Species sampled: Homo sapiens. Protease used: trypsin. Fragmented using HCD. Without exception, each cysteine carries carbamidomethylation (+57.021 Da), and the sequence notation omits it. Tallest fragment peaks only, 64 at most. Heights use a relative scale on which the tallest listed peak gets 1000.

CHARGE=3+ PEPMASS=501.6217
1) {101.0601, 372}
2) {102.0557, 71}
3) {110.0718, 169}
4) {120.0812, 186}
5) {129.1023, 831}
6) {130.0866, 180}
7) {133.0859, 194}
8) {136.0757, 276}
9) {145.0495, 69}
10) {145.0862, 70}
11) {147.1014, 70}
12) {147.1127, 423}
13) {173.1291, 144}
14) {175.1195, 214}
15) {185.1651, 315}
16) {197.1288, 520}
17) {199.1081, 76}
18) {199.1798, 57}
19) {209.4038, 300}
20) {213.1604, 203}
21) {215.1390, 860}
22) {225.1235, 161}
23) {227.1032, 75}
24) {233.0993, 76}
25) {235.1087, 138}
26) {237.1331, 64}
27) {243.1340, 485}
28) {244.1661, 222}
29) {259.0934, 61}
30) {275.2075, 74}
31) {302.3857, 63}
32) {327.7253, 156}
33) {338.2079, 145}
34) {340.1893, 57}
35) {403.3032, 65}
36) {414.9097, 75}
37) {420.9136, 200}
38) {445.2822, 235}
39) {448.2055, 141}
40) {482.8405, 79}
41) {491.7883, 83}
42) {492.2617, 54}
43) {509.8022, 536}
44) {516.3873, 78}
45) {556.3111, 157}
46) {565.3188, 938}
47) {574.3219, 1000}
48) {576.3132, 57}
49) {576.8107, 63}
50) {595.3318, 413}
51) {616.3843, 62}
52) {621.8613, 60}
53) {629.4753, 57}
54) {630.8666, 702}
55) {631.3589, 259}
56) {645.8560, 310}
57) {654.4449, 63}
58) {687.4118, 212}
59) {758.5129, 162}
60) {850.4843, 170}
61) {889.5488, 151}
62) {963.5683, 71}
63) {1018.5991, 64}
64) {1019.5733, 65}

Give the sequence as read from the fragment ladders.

Precursor (3+) at m/z 501.6217: neutral mass 1501.843 Da.

From the C-terminus, the y series, with water plus one proton (19.018) as its origin:
y1 147.1127: +128.0949 = K
y2 275.2075: +128.0948 = K
y3 403.3032: +128.0957 = K
y4 516.3873: +113.0841 = L/I
y5 629.4753: +113.0880 = L/I
y6 758.5129: +129.0376 = E
y7 889.5488: +131.0359 = M
y8 1018.5991: +129.0503 = E
From the last y ion up to MH+: 484.25 = unidentified residues

Result: [gap 484.25]EMELLKKK, incomplete where a mass is shown. Each L may be isoleucine.

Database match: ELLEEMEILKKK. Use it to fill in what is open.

484.25 Da is ELLE, whose residues add up to 484.253.
Its calculated mass is 1501.843 Da, and the precursor gives 1501.843.

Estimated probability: 99%
Fragment matches: 574.3219 -> y9^2; 565.3188 -> y9-18^2; 215.1390 -> a2; 129.1023 -> y1-18; 630.8666 -> y10^2; 509.8022 -> y8^2; 243.1340 -> b2; 147.1127 -> y1; 445.2822 -> y7^2; 687.4118 -> y11^2; 420.9136 -> y10^3; 130.0866 -> y1-17; 758.5129 -> y6; 225.1235 -> b2-18; 889.5488 -> y7; 338.2079 -> b3-18; 516.3873 -> y4; 275.2075 -> y2; 102.0557 -> a1; 403.3032 -> y3; 1018.5991 -> y8; 259.0934 -> int(EE); 621.8613 -> y10-18^2; 629.4753 -> y5